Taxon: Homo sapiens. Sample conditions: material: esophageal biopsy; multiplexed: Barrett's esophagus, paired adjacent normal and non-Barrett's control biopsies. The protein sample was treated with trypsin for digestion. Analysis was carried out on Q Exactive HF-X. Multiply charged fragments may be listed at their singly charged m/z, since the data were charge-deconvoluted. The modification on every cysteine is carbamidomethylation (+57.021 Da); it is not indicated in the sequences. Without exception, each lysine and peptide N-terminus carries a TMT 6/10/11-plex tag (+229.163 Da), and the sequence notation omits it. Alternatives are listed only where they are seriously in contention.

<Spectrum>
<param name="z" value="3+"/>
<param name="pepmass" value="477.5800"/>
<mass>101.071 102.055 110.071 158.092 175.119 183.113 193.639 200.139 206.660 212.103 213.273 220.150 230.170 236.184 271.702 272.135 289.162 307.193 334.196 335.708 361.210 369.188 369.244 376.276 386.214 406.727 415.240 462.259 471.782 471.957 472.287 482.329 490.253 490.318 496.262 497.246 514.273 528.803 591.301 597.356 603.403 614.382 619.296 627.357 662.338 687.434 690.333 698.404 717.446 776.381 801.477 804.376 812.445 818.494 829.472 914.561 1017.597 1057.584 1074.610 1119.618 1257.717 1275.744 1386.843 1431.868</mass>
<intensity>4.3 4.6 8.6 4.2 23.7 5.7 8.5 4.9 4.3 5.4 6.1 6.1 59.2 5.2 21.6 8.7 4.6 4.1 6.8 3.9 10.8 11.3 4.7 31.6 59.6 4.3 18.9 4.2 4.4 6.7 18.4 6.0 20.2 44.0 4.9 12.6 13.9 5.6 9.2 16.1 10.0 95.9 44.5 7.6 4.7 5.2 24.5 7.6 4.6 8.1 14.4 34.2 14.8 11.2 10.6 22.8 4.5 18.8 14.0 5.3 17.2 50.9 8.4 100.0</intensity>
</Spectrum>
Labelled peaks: 175.12 y_1, 289.16 y_2, 386.21 y_3, 514.27 y_4, 627.36 y_5, 812.45 y_7, 406.73 y_7^2, 361.21 b_1, 490.25 b_2, 619.30 b_3, 690.33 b_4, 804.38 b_5, 158.09 y_1-NH3, 272.14 y_2-NH3, 369.19 y_3-NH3, 496.26 y_4-H2O, 497.25 y_4-NH3, 462.26 a_2, 591.30 a_3, 662.34 a_4, 776.38 a_5, 101.07 immonium Q, 102.06 immonium E, 230.17 intact tag
Call: MEEANIQPNR
Confidence: 99%
Calculated monoisotopic mass: 1429.7187 Da
Backbone bonds with an ion: 9 of 9
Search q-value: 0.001
Source protein: Leucine-rich PPR motif-containing protein, mitochondrial (LRPPRC, P42704)
Residues: 188-197
Taxon: Homo sapiens
Measured neutral mass: 1429.718 Da
Order not shown by the fragments: none